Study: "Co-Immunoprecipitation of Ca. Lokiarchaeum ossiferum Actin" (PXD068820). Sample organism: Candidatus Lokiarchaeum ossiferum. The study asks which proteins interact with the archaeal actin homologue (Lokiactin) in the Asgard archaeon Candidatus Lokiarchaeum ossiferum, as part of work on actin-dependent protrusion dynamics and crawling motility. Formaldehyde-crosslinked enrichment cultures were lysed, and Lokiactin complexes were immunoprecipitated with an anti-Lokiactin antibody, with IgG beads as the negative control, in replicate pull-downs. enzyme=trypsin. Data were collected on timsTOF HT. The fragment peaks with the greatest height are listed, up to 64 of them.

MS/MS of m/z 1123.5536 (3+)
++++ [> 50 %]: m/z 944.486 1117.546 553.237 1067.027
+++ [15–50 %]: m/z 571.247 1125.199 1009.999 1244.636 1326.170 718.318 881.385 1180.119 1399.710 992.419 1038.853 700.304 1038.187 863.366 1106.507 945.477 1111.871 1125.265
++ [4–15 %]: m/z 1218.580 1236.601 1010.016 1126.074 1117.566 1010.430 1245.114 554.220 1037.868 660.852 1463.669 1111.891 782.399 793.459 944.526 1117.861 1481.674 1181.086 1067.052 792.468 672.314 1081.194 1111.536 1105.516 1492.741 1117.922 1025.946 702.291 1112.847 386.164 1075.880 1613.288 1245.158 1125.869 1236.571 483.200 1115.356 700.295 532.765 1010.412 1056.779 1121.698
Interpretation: EQQNAFYEILNMPNLNEEQRN[+0.9840]GFIQSLK (more likely than not); EQQNAFYEILNMPNLNEEQ[+0.9840]RNGFIQSLK (less likely)
Positional isomers that this scan does not fully resolve.
Protein: Immunoglobulin G-binding protein A (spa, P38507)
Taxon: Staphylococcus aureus
Matched peaks, taking the likeliest candidate: y16++ at 944.49 | precursor-H2O+++ at 1117.55 | b5-H2O at 553.24 | y18++ at 1067.03 | b5 at 571.25 | y17++ at 1010.00 | y21++ at 1244.64 | y22++ at 1326.17 | b6 at 718.32 | b7 at 881.39 | y20++ at 1180.12 | y23++ at 1399.71 | b8-H2O at 992.42 | b6-H2O at 700.30 | b7-H2O at 863.37 | b9-NH3 at 1106.51 | b10-H2O at 1218.58 | b10 at 1236.60 | b8 at 1010.43 | b5-NH3 at 554.22 | y11++ at 660.85 | b12-H2O at 1463.67 | y13++ at 782.40 | precursor-NH3+++ at 1117.86 | b12 at 1481.67 | y7 at 792.47 | b9-H2O at 1105.52 | b3 at 386.16